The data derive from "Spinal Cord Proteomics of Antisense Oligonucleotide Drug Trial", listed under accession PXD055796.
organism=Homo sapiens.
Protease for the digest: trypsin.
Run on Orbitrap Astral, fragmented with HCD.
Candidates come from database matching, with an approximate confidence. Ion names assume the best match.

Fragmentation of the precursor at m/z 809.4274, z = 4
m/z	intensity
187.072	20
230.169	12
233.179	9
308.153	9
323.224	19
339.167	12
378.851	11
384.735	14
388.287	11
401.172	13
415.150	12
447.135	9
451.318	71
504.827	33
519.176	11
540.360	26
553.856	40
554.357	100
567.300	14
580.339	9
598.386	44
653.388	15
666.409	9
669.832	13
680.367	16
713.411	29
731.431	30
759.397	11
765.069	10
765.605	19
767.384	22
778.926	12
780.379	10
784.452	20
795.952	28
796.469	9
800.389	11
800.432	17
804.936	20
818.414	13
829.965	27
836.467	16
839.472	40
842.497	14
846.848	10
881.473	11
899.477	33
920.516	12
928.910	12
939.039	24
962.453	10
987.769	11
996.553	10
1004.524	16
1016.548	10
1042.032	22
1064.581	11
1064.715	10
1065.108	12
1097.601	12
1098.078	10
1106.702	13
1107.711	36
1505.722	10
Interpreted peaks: 451.318 y1, 598.386 y2, 713.411 y3, 784.452 y4, 899.477 y5, 504.827 b3++, 1107.711 b4, 554.357 b4++, 731.431 b7++, 795.952 b8++, 839.472 b9++, 881.473 y5-H2O, 187.072 DA internal, 447.135 EDSD internal
Best match: (+304.21)-K(+304.21)R(+0.98)NVPQEESLEDSDVDADFK(+304.21)
Posterior probability: 0.50
Other possibilities: (+304.21)-K(+304.21)RN(+0.98)VPQEESLEDSDVDADFK(+304.21) [0.50]
Too few site-determining ions to place the modification firmly.
From protein: Importin subunit alpha-4 (KPNA3, O00505); Protein positions: 48-67; Organism: Homo sapiens